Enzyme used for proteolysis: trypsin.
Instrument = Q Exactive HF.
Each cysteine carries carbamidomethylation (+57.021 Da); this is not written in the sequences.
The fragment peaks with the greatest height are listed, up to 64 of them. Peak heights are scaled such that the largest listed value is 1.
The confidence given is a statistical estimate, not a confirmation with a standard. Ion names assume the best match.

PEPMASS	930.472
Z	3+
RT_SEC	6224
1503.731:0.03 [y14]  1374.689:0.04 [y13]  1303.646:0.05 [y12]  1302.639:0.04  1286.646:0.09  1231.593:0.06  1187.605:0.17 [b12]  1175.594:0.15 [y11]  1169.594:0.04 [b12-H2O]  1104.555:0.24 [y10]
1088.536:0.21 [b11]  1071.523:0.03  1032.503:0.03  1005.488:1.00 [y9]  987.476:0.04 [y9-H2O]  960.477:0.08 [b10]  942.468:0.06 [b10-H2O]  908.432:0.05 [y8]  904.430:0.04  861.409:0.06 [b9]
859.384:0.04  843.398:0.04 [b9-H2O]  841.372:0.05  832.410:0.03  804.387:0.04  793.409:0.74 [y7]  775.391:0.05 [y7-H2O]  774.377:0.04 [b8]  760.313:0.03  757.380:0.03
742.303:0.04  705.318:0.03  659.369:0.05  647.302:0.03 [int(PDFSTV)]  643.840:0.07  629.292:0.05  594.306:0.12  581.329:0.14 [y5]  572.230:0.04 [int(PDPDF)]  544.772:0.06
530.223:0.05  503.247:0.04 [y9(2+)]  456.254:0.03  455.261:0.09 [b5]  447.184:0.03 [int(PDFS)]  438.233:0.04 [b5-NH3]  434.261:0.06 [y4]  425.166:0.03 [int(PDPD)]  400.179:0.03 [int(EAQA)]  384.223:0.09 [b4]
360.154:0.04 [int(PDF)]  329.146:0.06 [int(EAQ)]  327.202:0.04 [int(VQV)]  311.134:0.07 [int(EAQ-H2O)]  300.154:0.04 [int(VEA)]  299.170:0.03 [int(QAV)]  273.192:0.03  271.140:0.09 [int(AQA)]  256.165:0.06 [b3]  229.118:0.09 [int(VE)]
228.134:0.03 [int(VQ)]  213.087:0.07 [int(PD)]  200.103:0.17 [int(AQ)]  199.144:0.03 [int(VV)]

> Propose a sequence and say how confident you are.
1) ALAQAGFDSVQVVEAQAVPDPDFSTVK (almost certain, 99%)